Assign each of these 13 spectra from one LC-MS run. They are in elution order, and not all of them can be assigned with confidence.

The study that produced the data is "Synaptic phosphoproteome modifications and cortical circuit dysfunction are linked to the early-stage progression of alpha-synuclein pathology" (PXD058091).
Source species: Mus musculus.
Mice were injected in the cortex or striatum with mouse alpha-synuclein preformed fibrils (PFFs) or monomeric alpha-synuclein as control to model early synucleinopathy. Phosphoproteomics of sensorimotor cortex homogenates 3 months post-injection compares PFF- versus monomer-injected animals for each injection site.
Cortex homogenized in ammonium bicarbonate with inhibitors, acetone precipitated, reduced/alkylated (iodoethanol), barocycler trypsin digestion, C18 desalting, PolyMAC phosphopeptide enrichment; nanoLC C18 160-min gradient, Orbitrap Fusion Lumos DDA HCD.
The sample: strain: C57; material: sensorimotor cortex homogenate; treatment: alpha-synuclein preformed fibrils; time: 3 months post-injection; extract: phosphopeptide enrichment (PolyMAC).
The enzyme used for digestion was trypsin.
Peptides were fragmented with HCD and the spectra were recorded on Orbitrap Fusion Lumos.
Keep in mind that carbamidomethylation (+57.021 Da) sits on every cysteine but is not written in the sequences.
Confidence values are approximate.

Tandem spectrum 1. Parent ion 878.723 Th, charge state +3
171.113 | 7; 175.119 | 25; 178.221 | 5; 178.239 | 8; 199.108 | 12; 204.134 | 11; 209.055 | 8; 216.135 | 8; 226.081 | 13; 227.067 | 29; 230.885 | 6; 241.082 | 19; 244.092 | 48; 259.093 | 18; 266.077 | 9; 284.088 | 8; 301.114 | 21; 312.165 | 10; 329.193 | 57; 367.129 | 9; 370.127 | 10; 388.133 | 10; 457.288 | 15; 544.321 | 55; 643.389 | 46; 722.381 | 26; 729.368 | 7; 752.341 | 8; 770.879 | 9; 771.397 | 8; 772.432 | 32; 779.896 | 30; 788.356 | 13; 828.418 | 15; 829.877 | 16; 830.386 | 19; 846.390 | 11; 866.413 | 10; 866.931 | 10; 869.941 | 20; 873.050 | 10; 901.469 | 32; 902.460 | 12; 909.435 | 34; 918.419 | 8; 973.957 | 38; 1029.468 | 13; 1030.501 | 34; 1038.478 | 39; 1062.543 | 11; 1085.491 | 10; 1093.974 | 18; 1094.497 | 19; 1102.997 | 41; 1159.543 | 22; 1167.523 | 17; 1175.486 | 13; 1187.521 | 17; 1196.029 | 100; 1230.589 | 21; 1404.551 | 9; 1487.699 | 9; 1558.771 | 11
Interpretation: DQGEEEESSRQEAEEEEVSKPGR (high)
Ions assigned: 175.119 [y1], 329.193 [y3], 457.288 [y4], 544.321 [y5], 643.389 [y6], 772.432 [y7], 901.469 [y8], 1230.589 [y11], 1487.699 [y13], 909.435 [y16 2+], 973.957 [y17 2+], 1038.478 [y18 2+], 1102.997 [y19 2+], 1167.523 [y20 2+], 1196.029 [y21 2+], 244.092 [b2], 301.114 [b3], 1404.551 [b12], 312.165 [y3-NH3], 1029.468 [y18-H2O 2+], 1187.521 [y21-NH3 2+], 226.081 [b2-H2O], 227.067 [b2-NH3], 284.088 [b3-NH3], 873.050 [p-NH3 3+], 216.135 [SK internal], 241.082 [EE-H2O internal], 259.093 [EE internal], 370.127 [EEE-H2O internal], 388.133 [EEE internal]

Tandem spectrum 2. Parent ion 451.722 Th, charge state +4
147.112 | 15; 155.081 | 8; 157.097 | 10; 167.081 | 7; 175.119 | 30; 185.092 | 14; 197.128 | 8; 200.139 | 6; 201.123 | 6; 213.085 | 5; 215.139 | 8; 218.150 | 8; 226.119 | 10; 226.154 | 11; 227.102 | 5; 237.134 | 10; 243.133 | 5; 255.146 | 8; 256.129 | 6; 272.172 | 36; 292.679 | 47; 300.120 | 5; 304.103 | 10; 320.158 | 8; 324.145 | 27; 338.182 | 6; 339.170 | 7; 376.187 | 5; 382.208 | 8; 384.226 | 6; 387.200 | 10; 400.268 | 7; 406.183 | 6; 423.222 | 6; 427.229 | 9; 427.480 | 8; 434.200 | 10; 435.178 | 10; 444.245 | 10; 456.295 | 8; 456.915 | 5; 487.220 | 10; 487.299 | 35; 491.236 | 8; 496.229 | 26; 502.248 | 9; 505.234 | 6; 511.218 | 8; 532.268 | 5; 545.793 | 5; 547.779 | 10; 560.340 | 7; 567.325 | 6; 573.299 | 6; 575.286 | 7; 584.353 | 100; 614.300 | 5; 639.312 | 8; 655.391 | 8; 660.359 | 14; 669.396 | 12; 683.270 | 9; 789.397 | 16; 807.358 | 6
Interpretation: S(ph)PTAGDKDGPTLPSKPR (low) / SPT(ph)AGDKDGPTLPSKPR (very low)
Positional isomers that this scan does not fully resolve.
Ions assigned (first sequence): 175.119 [y1], 272.172 [y2], 400.268 [y3], 487.299 [y4], 584.353 [y5], 292.679 [y5 2+], 255.146 [y2-NH3], 567.325 [y5-NH3], 167.081 [b2-H3PO4], 339.170 [b4-H3PO4], 511.218 [b6-H3PO4], 639.312 [b7-H3PO4], 320.158 [b7-H3PO4 2+], 406.183 [b9-H3PO4 2+], 505.234 [b11-H3PO4 2+], 427.229 [p-H3PO4 4+], 155.081 [GP internal], 157.097 [PS-CO internal], 185.092 [PS internal], 197.128 [TL-H2O internal], 215.139 [TL internal], 226.154 [KP internal], 256.129 [GPT internal], 427.480 [p-H3PO4 4+ isotope]

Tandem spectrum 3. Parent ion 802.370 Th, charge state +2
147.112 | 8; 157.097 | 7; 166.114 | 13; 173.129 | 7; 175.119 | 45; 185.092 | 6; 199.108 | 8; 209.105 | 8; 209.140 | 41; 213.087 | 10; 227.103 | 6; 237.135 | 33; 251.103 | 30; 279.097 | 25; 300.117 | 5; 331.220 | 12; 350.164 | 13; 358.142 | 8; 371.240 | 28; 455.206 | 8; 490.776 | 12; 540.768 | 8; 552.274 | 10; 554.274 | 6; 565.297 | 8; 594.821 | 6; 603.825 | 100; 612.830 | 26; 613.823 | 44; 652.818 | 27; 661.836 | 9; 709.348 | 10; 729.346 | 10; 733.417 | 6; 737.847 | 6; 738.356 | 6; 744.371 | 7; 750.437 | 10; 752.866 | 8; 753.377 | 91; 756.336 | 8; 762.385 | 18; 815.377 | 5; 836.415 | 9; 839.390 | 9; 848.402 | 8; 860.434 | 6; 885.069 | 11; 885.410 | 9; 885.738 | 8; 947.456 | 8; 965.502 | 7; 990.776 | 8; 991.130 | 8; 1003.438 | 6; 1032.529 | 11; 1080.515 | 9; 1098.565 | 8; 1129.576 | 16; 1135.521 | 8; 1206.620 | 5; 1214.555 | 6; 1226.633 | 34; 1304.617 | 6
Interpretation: SPDPEMVPRGS(ph)PVR (fairly high)
Ions assigned: 175.119 [y1], 371.240 [y3], 848.402 [y7], 1304.617 [y11], 652.818 [y11 2+], 185.092 [b2], 300.117 [b3], 756.336 [b7], 750.437 [y7-H3PO4], 490.776 [y9-H3PO4 2+], 1206.620 [y11-H3PO4], 603.825 [y11-H3PO4 2+], 1135.521 [b11-H3PO4], 157.097 [a2], 753.377 [p-H3PO4 2+], 358.142 [PEM internal]

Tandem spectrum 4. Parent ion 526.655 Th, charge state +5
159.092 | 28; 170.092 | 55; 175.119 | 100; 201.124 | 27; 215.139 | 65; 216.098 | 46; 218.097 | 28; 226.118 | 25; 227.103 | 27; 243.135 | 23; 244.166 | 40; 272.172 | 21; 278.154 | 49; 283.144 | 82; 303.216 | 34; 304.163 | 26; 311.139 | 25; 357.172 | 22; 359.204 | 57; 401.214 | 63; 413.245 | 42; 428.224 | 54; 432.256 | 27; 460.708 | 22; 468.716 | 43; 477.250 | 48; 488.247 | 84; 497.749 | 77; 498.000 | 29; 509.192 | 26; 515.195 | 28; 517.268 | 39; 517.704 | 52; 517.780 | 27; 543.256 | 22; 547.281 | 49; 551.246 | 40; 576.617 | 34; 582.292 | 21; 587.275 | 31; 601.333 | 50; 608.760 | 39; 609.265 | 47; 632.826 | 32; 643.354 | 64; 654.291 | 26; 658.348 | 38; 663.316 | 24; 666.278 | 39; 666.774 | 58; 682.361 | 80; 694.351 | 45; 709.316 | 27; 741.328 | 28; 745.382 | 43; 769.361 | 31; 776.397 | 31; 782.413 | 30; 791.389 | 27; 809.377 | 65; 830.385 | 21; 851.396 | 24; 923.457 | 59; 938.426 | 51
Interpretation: LEGMAFHHCHKDPVPQSGLSPER (fairly high)
Ions assigned: 175.119 [y1], 304.163 [y2], 401.214 [y3], 488.247 [y4], 601.333 [y5], 658.348 [y6], 745.382 [y7], 243.135 [b2], 830.385 [b14 2+], 428.224 [y8-H2O 2+], 215.139 [a2]

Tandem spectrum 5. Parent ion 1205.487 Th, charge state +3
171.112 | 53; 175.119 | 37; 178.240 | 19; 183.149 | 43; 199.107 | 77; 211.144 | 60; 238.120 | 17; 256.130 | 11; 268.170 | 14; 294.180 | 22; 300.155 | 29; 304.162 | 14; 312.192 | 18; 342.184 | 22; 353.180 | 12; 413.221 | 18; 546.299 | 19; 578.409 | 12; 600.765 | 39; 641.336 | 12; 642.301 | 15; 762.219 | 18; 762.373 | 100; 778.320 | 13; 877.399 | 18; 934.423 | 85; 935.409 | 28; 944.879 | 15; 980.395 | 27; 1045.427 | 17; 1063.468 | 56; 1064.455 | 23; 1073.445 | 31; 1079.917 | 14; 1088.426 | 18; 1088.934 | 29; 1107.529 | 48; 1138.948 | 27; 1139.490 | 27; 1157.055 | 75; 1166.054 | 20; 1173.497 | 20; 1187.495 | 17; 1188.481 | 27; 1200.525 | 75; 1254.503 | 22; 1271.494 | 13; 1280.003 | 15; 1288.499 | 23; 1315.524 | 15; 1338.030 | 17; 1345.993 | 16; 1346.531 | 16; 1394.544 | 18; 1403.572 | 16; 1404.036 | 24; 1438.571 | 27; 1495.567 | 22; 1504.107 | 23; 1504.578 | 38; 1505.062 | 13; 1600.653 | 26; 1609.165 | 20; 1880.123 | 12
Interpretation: TPTPLMANDS(ph)TETSEAGEEEEDHEGDSENKER (medium) / TPTPLMANDST(ph)ETSEAGEEEEDHEGDSENKER (very low)
Positional isomers that this scan does not fully resolve.
Ions assigned (first sequence): 175.119 [y1], 304.162 [y2], 546.299 [y4], 762.373 [y6], 877.399 [y7], 934.423 [y8], 1063.468 [y9], 1200.525 [y10], 600.765 [y10 2+], 944.879 [y16 2+], 980.395 [y17 2+], 1088.426 [y19 2+], 1138.948 [y20 2+], 199.107 [b2], 300.155 [b3], 641.336 [b6], 778.320 [y13-H2O 2+], 1079.917 [y19-NH3 2+], 1288.499 [y23-H3PO4 2+], 1438.571 [y26-H3PO4 2+], 1609.165 [y29-H3PO4 2+], 171.112 [a2], 183.149 [PL-CO internal], 211.144 [PL internal], 294.180 [TPL-H2O internal], 312.192 [TPL internal], 342.184 [PLM internal], 413.221 [PLMA internal], 1088.934 [y19 2+ isotope]

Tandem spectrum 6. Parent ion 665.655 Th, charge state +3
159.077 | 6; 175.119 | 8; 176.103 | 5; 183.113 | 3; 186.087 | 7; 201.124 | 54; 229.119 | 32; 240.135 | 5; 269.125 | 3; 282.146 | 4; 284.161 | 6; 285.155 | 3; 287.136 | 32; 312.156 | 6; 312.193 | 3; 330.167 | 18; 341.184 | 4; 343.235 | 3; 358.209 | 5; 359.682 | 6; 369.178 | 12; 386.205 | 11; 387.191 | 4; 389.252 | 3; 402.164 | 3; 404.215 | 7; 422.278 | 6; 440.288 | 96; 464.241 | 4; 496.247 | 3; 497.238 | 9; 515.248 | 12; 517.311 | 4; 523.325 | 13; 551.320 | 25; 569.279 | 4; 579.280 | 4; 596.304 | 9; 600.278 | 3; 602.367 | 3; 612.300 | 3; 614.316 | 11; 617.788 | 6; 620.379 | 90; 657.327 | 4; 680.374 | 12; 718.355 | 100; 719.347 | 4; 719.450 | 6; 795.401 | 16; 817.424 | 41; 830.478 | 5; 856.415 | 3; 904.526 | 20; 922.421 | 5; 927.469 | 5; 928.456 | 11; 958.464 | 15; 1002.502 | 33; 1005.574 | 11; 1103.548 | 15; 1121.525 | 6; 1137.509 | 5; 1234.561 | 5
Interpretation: EKEKDPFYYDYQTLR (fairly high)
Ions assigned: 175.119 [y1], 389.252 [y3], 517.311 [y4], 680.374 [y5], 795.401 [y6], 958.464 [y7], 1121.525 [y8], 387.191 [b3], 240.135 [b2-H2O], 369.178 [b3-H2O], 612.300 [b5-H2O], 856.415 [b7-H2O]

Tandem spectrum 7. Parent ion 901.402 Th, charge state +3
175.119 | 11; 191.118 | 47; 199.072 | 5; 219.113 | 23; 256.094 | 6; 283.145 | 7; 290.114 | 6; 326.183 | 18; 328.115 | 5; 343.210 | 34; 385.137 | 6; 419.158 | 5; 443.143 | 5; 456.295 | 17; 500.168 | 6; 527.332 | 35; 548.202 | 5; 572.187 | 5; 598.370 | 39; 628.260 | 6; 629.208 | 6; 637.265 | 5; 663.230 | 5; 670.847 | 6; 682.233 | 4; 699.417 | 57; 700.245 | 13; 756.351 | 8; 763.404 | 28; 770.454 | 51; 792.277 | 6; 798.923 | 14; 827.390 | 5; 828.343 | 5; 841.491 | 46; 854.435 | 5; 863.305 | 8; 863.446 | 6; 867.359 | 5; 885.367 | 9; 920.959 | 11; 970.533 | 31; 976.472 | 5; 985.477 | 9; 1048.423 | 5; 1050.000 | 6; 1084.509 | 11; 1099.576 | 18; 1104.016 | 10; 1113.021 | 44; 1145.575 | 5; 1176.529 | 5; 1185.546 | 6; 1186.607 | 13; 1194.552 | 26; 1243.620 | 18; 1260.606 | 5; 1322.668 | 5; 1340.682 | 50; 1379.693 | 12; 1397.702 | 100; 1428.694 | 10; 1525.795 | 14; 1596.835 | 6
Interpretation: EGSVS(ph)PKEDGAHPADTQDVVEDALR (low) / EGS(ph)VSPKEDGAHPADTQDVVEDALR (very low)
Positional isomers that this scan does not fully resolve.
Ions assigned (first sequence): 175.119 [y1], 1145.575 [y10], 1260.606 [y11], 1428.694 [y13], 256.094 [b3-H2O], 1176.529 [b12-H3PO4], 885.367 [b17-NH3 2+]

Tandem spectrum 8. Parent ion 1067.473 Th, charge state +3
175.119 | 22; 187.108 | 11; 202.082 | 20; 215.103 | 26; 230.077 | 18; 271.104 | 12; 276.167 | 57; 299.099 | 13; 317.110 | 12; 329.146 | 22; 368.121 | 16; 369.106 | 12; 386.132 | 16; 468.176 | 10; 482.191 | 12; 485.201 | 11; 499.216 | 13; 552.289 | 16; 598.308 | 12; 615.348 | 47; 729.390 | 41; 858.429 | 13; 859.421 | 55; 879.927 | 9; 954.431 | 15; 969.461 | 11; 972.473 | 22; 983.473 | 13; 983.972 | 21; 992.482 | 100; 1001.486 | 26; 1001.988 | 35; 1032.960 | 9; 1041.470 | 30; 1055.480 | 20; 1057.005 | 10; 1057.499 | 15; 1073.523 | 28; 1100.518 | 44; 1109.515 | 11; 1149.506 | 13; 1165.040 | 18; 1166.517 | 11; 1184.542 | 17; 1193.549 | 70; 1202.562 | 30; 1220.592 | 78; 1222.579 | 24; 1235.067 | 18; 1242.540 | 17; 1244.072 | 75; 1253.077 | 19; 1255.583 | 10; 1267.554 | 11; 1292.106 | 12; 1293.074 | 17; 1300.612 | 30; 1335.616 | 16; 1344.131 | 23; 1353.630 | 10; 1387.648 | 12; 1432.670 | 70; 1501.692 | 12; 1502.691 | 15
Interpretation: VDNSSLTGESEPQTRS(ph)PDFTNENPLETR (fairly high)
Ions assigned: 175.119 [y1], 276.167 [y2], 615.348 [y5], 729.390 [y6], 858.429 [y7], 972.473 [y8], 1073.523 [y9], 1220.592 [y10], 1335.616 [y11], 1432.670 [y12], 1041.470 [y17 2+], 1149.506 [y19 2+], 1242.540 [y21 2+], 1293.074 [y22 2+], 215.103 [b2], 329.146 [b3], 1501.692 [y13-H3PO4], 879.927 [y15-H3PO4 2+], 992.482 [y17-H3PO4 2+], 1032.960 [y17-NH3 2+], 1057.005 [y18-H3PO4 2+], 1100.518 [y19-H3PO4 2+], 1165.040 [y20-H3PO4 2+], 1193.549 [y21-H3PO4 2+], 1244.072 [y22-H3PO4 2+], 1300.612 [y23-H3PO4 2+], 1344.131 [y24-H3PO4 2+], 1387.648 [y25-H3PO4 2+], 485.201 [b5-H2O], 187.108 [a2], 202.082 [NS internal], 230.077 [DN internal], 299.099 [DNS-H2O internal], 317.110 [DNS internal], 1057.499 [y18-H3PO4 2+ isotope], 1502.691 [y13-H3PO4 isotope]

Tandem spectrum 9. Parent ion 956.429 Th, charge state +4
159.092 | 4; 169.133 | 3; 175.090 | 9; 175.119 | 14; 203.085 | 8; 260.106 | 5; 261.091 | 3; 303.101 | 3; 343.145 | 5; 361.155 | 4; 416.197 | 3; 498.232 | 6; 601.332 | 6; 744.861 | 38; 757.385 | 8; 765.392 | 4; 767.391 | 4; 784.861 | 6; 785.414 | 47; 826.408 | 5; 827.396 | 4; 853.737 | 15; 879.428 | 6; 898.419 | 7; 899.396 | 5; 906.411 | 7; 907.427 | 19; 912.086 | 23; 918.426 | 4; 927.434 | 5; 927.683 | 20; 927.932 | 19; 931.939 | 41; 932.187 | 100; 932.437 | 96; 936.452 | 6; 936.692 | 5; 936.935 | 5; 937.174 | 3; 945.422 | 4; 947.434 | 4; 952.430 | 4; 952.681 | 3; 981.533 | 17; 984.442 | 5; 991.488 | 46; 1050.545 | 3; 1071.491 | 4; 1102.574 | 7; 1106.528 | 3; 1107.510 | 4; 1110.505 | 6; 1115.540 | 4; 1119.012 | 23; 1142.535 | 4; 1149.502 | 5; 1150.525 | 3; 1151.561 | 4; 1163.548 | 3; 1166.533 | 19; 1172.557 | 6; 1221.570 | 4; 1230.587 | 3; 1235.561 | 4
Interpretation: RPLAPEEEEDAGCRDLESLS(ph)PREDPEMSTALSR (fairly high)
Ions assigned: 175.119 [y1], 765.392 [y7], 991.488 [y9], 1235.561 [y11], 744.861 [y13 2+], 1166.533 [b10], 984.442 [b17 2+], 879.428 [y16-H3PO4 2+], 1149.502 [b10-NH3], 1119.012 [b20-H3PO4 2+], 931.939 [p-H3PO4 4+], 498.232 [PRED internal], 932.187 [p-H3PO4 4+ isotope], 932.437 [p-H3PO4 4+ 2nd isotope]

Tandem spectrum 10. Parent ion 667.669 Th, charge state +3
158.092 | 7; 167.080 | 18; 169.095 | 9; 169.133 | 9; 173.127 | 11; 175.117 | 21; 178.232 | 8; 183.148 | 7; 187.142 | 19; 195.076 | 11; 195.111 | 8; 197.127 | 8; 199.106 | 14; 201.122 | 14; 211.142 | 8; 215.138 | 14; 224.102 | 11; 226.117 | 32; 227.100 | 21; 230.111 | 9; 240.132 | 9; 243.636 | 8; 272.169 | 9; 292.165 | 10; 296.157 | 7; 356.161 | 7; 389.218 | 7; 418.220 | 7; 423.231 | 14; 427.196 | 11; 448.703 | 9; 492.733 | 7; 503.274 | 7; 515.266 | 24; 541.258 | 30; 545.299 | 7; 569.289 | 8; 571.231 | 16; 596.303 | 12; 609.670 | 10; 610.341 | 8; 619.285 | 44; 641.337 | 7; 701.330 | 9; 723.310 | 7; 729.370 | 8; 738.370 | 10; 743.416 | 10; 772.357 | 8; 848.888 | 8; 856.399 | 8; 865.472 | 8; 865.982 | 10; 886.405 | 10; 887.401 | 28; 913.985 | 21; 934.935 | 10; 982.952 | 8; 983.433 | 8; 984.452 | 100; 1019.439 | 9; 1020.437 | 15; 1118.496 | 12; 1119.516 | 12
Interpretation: QLSWNAAQDPGHLPPDVR (fairly high)
Ions assigned: 175.117 [y1], 389.218 [y3], 195.111 [y3 2+], 243.636 [y4 2+], 292.165 [y5 2+], 515.266 [b4], 158.092 [y1-NH3], 701.330 [b13-NH3 2+]

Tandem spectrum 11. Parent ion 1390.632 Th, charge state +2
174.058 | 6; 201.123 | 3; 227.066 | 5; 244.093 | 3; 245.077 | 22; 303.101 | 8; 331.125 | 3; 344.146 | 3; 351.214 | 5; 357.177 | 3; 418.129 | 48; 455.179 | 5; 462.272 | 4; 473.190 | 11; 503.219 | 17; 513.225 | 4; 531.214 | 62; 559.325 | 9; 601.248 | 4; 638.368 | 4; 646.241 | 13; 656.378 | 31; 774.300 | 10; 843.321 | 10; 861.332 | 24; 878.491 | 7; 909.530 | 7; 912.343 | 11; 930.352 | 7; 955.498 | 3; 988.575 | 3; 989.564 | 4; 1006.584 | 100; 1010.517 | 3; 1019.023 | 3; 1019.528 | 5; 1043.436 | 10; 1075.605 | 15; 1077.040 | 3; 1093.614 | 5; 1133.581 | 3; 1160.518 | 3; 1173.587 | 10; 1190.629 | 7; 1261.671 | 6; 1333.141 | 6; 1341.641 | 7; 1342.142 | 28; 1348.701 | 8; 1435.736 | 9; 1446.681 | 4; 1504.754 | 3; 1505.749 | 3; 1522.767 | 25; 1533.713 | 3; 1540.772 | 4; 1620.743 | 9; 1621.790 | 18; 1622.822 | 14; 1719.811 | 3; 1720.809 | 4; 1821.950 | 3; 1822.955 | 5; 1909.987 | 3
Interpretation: (ac)-MEDIDQSSLVSSSADS(ph)PPRPPPAFK (high)
Ions assigned: 462.272 [y4], 559.325 [y5], 656.378 [y6], 909.530 [y8], 1006.584 [y9], 1173.587 [y10], 1446.681 [y13], 1533.713 [y14], 1620.743 [y15], 1719.811 [y16], 174.058 [b1], 303.101 [b2], 418.129 [b3], 531.214 [b4], 646.241 [b5], 774.300 [b6], 861.332 [b7], 1160.518 [b10], 989.564 [y9-NH3], 1075.605 [y10-H3PO4], 1190.629 [y11-H3PO4], 1261.671 [y12-H3PO4], 1348.701 [y13-H3PO4], 1435.736 [y14-H3PO4], 1522.767 [y15-H3PO4], 1821.950 [y18-H3PO4], 1019.023 [y20-H3PO4 2+], 843.321 [b7-H2O], 930.352 [b8-H2O], 1043.436 [b9-H2O], 503.219 [a4], 1341.641 [p-H3PO4 2+], 201.123 [SL internal], 227.066 [ED-H2O internal], 244.093 [DQ internal], 245.077 [ED internal], 331.125 [DQS internal], 344.146 [DID internal], 351.214 [PPR internal], 357.177 [IDQ internal], 473.190 [EDID internal], 1019.528 [y20-H3PO4 2+ isotope], 1720.809 [y16 isotope], 1822.955 [y18-H3PO4 isotope]

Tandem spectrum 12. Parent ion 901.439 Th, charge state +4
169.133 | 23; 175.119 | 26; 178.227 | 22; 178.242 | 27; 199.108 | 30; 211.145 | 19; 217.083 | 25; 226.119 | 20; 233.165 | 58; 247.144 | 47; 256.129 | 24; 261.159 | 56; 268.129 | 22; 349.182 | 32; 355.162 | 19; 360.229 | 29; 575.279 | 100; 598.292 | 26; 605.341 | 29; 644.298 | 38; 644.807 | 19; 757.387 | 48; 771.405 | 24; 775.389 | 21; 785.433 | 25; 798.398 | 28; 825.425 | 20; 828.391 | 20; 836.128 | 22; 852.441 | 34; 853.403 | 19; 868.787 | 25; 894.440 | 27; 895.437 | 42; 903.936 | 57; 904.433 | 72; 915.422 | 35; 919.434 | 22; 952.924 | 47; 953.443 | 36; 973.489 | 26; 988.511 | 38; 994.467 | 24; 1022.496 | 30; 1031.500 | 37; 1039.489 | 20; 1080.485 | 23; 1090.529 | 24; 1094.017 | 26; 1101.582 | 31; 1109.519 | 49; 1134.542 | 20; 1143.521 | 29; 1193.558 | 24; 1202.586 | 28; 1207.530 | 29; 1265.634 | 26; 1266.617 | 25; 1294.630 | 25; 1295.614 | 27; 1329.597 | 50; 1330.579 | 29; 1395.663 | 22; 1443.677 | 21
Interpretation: LFLGDQTVNLPTSGPGTPDSIEGVSQHLS(ph)PESSR (fairly high)
Ions assigned: 175.119 [y1], 349.182 [y3], 575.279 [y5], 952.924 [y17 2+], 1080.485 [y20 2+], 261.159 [b2], 988.511 [b9], 644.298 [y6-H3PO4], 894.440 [y8-H3PO4], 1022.496 [y9-H3PO4], 1265.634 [y12-H3PO4], 903.936 [y17-H3PO4 2+], 1031.500 [y20-H3PO4 2+], 1202.586 [y24-H3PO4 2+], 757.387 [b7-H2O], 233.165 [a2], 199.108 [PT internal], 211.145 [LP internal], 217.083 [ES internal], 256.129 [PGT internal], 904.433 [y17-H3PO4 2+ isotope]

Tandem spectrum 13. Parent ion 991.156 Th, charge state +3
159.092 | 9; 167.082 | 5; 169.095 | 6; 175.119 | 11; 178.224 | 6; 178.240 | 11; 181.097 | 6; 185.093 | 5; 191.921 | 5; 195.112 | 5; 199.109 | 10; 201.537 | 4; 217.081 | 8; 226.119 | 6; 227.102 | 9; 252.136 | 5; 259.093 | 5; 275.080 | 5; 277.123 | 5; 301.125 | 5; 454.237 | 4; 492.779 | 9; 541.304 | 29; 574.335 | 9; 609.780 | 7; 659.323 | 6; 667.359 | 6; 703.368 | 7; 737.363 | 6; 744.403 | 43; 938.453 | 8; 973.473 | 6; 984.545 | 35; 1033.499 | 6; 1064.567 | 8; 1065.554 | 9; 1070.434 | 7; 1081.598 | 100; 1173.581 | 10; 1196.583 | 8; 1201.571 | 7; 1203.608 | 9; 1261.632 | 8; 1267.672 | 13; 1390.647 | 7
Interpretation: QMT(ph)PVKGEPLGVICNWPPALESALQR (fairly high)
Ions assigned: 175.119 [y1], 574.335 [y5], 703.368 [y6], 984.545 [y9], 492.779 [y9 2+], 1081.598 [y10], 541.304 [y10 2+], 1267.672 [y11], 609.780 [b11 2+], 659.323 [b12 2+], 1064.567 [y10-NH3], 667.359 [b6-H3PO4], 1390.647 [b25-NH3 2+], 169.095 [PA internal], 195.112 [PP internal], 199.109 [EP-CO internal], 217.081 [ES internal], 227.102 [EP internal], 275.080 [CN internal], 159.092 [imm. W]